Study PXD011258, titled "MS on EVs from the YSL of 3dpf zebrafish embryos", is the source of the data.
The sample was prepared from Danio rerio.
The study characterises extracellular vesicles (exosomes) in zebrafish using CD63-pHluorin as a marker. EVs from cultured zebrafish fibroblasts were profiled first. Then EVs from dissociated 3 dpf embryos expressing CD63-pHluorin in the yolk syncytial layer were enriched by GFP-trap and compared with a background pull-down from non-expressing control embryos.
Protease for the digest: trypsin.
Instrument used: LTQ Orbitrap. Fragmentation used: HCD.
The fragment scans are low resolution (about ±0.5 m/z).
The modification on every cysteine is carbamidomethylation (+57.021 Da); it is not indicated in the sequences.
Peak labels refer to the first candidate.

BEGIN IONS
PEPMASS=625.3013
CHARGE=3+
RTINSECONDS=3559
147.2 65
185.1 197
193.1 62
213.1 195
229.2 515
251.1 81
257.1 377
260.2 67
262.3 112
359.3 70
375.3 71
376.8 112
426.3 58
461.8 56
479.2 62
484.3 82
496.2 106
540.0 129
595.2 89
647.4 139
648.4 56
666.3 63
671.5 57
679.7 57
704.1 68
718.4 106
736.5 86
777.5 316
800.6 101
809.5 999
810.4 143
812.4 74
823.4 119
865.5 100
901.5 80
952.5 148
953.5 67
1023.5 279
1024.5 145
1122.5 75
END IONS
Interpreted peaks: 147.2 [y1], 260.2 [y2], 484.3 [y4], 647.4 [y5], 718.4 [y6], 865.5 [y7], 952.5 [y8], 1023.5 [y9], 1122.5 [y10], 704.1 [y12 2+], 809.5 [y14 2+], 540.0 [y14 3+], 257.1 [b2], 376.8 [b6 2+], 426.3 [b7 2+], 461.8 [b8 2+], 800.6 [y14-H2O 2+], 496.2 [b9-H2O 2+], 229.2 [a2], 823.4 [a7], 648.4 [y5 iso1], 953.5 [y8 iso1], 1024.5 [y9 iso1]
Peptide call: (+26.02)-TEPNM(+15.99)HVASFAYSHIK - fair, 80%
Neutral mass: 1872.882 Da